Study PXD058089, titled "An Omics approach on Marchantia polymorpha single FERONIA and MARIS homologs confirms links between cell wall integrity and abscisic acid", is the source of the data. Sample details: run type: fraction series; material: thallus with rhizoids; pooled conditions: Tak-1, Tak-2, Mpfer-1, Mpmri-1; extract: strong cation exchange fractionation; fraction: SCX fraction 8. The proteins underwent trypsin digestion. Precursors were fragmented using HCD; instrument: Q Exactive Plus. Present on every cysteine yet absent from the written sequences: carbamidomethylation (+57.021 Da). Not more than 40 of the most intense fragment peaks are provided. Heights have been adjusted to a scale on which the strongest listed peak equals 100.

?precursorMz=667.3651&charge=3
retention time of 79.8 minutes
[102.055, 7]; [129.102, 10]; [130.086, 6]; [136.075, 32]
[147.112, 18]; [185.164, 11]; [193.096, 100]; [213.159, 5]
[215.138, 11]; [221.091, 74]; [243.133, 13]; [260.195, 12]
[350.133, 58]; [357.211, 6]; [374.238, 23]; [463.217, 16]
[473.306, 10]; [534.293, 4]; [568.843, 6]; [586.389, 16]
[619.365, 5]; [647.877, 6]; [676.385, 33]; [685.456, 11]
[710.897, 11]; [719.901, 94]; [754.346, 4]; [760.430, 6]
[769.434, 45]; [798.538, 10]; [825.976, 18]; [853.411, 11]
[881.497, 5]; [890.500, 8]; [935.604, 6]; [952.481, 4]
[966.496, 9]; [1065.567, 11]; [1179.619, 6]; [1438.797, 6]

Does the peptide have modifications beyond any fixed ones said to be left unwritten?
No reportable modification.

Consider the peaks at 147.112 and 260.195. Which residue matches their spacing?
Gap 113.083: leucine or isoleucine (L/I), residue mass 113.084.

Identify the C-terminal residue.
K = lysine.

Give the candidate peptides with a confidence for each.
  GYELVSGGTSNHLVLVNLK - 0.99

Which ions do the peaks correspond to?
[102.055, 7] immonium E; [129.102, 10] y1-H2O; [130.086, 6] y1-NH3; [136.075, 32] immonium Y
[147.112, 18] y1; [185.164, 11] int LV-CO; [193.096, 100] a2; [213.159, 5] int LV
[215.138, 11] int EL-CO; [221.091, 74] b2; [243.133, 13] int EL; [260.195, 12] y2
[350.133, 58] b3; [357.211, 6] y3-NH3; [374.238, 23] y3; [463.217, 16] b4
[473.306, 10] y4; [534.293, 4] unassigned; [568.843, 6] y10^2; [586.389, 16] y5
[619.365, 5] y11^2; [647.877, 6] y12^2; [676.385, 33] y13^2; [685.456, 11] y6
[710.897, 11] y14-H2O^2; [719.901, 94] y14^2; [754.346, 4] unassigned; [760.430, 6] y15-H2O^2
[769.434, 45] y15^2; [798.538, 10] y7; [825.976, 18] y16^2; [853.411, 11] unassigned
[881.497, 5] y17-H2O^2; [890.500, 8] y17^2; [935.604, 6] y8; [952.481, 4] unassigned
[966.496, 9] unassigned; [1065.567, 11] unassigned; [1179.619, 6] unassigned; [1438.797, 6] y14

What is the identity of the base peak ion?
The ion at m/z 193.096 is a2, corresponding to the first 2 residues (GY), charge 1+, minus CO.